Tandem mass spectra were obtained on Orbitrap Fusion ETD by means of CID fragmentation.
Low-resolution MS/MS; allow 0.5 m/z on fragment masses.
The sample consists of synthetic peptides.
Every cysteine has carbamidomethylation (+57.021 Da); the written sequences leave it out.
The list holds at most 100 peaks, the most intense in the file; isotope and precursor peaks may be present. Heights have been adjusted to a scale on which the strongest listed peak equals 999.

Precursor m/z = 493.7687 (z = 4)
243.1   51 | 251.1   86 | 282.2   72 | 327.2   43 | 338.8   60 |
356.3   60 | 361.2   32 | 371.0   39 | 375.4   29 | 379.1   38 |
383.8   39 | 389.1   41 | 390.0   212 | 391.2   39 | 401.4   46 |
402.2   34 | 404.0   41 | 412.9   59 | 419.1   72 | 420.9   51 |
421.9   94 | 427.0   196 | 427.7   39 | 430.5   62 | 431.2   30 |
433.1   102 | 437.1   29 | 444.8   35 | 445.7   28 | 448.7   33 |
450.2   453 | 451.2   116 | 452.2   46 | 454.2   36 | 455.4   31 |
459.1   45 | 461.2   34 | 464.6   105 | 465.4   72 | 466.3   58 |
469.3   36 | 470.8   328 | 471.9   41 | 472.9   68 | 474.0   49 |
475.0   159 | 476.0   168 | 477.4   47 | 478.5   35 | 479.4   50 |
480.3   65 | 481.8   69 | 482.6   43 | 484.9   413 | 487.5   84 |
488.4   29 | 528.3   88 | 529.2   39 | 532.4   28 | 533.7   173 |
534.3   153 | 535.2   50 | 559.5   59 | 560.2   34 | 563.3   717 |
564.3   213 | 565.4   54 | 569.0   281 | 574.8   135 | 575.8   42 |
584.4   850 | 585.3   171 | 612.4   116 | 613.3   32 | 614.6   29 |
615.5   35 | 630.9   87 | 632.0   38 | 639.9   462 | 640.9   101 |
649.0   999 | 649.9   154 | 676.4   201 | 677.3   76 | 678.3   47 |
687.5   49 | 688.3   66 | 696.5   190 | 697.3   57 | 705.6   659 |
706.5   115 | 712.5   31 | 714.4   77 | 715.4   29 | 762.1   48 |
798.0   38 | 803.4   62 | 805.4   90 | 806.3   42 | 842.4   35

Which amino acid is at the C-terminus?
R, arginine.

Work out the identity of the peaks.
251.1 is b2+ | 379.1 is b3+ | 390.0 is y9+++ | 421.9 is y6++ | 431.2 is y3+ | 433.1 is y10+++ or b4-NH3+ | 450.2 is b4+ | 451.2 is b4+ iso1 | 470.8 is y11+++ | 528.3 is y4+ | 529.2 is y4+ iso1 | 533.7 is y8++ | 563.3 is b5+ | 564.3 is b5+ iso1 | 574.8 is y14+++ | 584.4 is y9++ | 612.4 is y15+++ | 639.9 is y10-H2O++ | 649.0 is y10++ | 676.4 is b6+ | 677.3 is b6+ iso1 | 696.5 is y11-H2O++ or y5-H2O+ | 705.6 is y11++ | 805.4 is b7+ | 806.3 is b7+ iso1 | 842.4 is y6+

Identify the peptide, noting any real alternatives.
HLQALLETSHQWPKQR (prob. 99%)

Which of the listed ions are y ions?
y3, y4, y6, y8, y9, y10, y11, y14 and y15.

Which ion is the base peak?
That's y10++ at m/z 649.0, in other words the last 10 residues (ETSHQWPKQR), charge 2+.

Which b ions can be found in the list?
b2, b3, b4, b5, b6 and b7.

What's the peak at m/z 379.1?
The identity of the m/z 379.1 peak is b3+: the first 3 residues (HLQ), charge 1+.